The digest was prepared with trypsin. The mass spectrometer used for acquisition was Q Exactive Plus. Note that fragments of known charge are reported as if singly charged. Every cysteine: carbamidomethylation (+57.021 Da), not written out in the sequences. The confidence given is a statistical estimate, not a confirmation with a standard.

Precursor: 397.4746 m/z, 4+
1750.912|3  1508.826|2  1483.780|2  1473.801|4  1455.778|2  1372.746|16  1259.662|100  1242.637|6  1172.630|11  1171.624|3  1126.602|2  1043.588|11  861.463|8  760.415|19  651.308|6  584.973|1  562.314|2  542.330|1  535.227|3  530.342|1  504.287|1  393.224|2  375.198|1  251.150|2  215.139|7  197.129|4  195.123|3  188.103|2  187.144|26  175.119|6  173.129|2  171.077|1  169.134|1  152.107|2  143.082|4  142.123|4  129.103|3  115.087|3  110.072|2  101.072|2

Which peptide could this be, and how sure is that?
LTISEGRYHQVKR
Reliability: almost certain

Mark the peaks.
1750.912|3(n/a)  1508.826|2(n/a)  1483.780|2(n/a)  1473.801|4(y12)  1455.778|2(y12-H2O)  1372.746|16(y11)  1259.662|100(y10)  1242.637|6(y10-NH3)  1172.630|11(y9)  1171.624|3(n/a)  1126.602|2(n/a)  1043.588|11(y8)  861.463|8(n/a)  760.415|19(n/a)  651.308|6(n/a)  584.973|1(n/a)  562.314|2(n/a)  542.330|1(n/a)  535.227|3(n/a)  530.342|1(y4)  504.287|1(n/a)  393.224|2(n/a)  375.198|1(n/a)  251.150|2(n/a)  215.139|7(b2)  197.129|4(b2-H2O)  195.123|3(n/a)  188.103|2(n/a)  187.144|26(a2)  175.119|6(y1)  173.129|2(n/a)  171.077|1(n/a)  169.134|1(n/a)  152.107|2(n/a)  143.082|4(n/a)  142.123|4(n/a)  129.103|3(n/a)  115.087|3(n/a)  110.072|2(H immonium)  101.072|2(Q immonium)